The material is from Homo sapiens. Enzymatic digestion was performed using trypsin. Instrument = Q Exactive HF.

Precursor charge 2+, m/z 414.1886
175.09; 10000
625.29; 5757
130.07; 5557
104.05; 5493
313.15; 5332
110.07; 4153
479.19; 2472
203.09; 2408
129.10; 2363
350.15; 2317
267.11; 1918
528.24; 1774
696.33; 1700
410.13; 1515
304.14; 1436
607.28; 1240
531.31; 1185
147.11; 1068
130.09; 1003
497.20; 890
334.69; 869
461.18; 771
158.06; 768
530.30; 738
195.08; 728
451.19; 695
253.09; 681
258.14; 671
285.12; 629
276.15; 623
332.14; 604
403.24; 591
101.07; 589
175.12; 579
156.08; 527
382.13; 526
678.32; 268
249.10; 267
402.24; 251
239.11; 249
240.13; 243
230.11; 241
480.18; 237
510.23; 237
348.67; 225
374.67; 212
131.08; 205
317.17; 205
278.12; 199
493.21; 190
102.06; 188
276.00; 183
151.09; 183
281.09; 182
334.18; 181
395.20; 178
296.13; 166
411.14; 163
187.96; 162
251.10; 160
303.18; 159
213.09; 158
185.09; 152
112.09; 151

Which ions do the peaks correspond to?
y1 at 147.11, y2 at 276.15, y4 at 528.24, y5 at 625.29, y5(2+) at 313.15, y6 at 696.33, y6(2+) at 348.67, b2 at 203.09, y1-H2O at 129.10, y1-NH3 at 130.09, y2-H2O at 258.14, y3-H2O at 395.20, y4-H2O at 510.23, y5-H2O at 607.28, y5-H2O(2+) at 304.14, y6-H2O at 678.32, a2 at 175.09, PD-CO internal at 185.09, PD internal at 213.09, HE-CO internal at 239.11, HE-H2O internal at 249.10, DH internal at 253.09, HE internal at 267.11, PDH internal at 350.15, DHE internal at 382.13, PDHE internal at 479.19, imm(E) at 102.06, imm(M) at 104.05, imm(H) at 110.07

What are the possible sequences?
MAPDHEK, probability 0.98

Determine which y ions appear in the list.
y1, y2, y4, y5 and y6.

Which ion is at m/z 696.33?
The peak at m/z 696.33 comes from y6, that is, the last 6 residues (APDHEK), charge 1+.

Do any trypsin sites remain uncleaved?
There are none.

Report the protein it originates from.
DnaJ homolog subfamily C member 7 (DNAJC7, Q99615), residues 239 to 245.